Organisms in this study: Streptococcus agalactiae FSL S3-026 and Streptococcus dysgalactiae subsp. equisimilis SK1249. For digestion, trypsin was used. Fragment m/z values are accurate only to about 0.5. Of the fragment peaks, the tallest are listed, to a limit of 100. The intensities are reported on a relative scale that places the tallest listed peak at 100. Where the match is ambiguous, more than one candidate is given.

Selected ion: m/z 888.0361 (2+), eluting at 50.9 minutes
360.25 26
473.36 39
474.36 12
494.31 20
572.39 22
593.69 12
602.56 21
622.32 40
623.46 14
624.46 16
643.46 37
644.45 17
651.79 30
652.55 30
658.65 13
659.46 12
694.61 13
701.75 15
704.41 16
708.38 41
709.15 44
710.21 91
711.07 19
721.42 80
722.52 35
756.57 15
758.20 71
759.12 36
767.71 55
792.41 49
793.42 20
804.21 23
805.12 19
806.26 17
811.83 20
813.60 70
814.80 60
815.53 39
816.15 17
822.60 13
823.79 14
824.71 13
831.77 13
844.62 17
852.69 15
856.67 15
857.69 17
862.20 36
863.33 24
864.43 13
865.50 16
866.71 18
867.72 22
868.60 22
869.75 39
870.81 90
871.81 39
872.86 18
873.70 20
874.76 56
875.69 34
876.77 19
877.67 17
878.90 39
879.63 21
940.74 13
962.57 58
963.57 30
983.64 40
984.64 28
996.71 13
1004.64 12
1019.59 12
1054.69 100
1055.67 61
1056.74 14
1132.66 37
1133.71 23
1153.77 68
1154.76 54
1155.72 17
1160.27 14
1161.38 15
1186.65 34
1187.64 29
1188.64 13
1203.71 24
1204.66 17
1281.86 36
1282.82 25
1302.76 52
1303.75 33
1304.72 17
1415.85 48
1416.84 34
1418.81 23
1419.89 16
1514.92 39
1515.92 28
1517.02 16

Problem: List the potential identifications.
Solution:
- LKDHQVAVAGLAVIVNK 99%

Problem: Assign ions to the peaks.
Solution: 360.25: y3; 473.36: y4; 474.36: y4 M+1; 494.31: b4; 572.39: y5; 602.56: b12^2+; 622.32: b5; 623.46: b5 M+1; 643.46: y6; 644.45: y6 M+1; 704.41: b6-NH3; 710.21: y14^2+; 721.42: b6; 722.52: b6 M+1; 756.57: y7; 767.71: y15^2+; 792.41: b7; 793.42: b7 M+1; 813.60: y8; 878.90: precursor-H2O^2+; 962.57: b9; 963.57: b9 M+1; 983.64: y10; 984.64: y10 M+1; 1019.59: b10; 1054.69: y11; 1055.67: y11 M+1; 1132.66: b11; 1133.71: b11 M+1; 1153.77: y12; 1154.76: y12 M+1; 1203.71: b12; 1204.66: b12 M+1; 1281.86: y13; 1282.82: y13 M+1; 1302.76: b13; 1303.75: b13 M+1; 1415.85: b14; 1416.84: b14 M+1; 1418.81: y14; 1419.89: y14 M+1; 1514.92: b15

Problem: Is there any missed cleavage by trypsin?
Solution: 1 left uncut: after K2.

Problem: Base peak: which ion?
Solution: m/z: 1054.69 | Ion: y11 | Description: the last 11 residues (AVAGLAVIVNK), charge 1+

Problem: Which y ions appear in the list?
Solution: y3, y4, y5, y6, y7, y8, y10, y11, y12, y13, y14 and y15.

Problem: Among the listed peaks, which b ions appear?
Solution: b4, b5, b6, b7, b9, b10, b11, b12, b13, b14 and b15.